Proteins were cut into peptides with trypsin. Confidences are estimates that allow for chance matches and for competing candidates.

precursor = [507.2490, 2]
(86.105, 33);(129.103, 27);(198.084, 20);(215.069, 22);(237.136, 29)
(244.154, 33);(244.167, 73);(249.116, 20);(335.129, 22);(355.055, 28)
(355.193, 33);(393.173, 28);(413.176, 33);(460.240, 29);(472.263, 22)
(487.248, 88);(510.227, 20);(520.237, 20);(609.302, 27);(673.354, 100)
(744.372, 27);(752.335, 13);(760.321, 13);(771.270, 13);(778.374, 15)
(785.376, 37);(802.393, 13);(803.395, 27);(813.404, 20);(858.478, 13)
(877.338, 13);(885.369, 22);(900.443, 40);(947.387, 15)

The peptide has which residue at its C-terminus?
Lysine, written K.

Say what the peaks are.
m/z 244.167: y2
m/z 487.248: y4
m/z 673.354: y6
m/z 802.393: y7
m/z 129.103: y1-H2O
m/z 355.193: y3-H2O
m/z 785.376: y7-NH3
m/z 510.227: b5-NH3
m/z 752.335: b7-H2O

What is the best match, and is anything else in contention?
{"NPESVNEPK": "strong, 95%"}

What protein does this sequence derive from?
UDP-3-O-acylglucosamine N-acyltransferase (lpxD, O24991, Helicobacter pylori), residues 96 to 104.

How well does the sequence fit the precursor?
theoretical_mz=507.2485; error=+0.9 ppm.

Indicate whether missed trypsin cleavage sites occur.
No site was missed.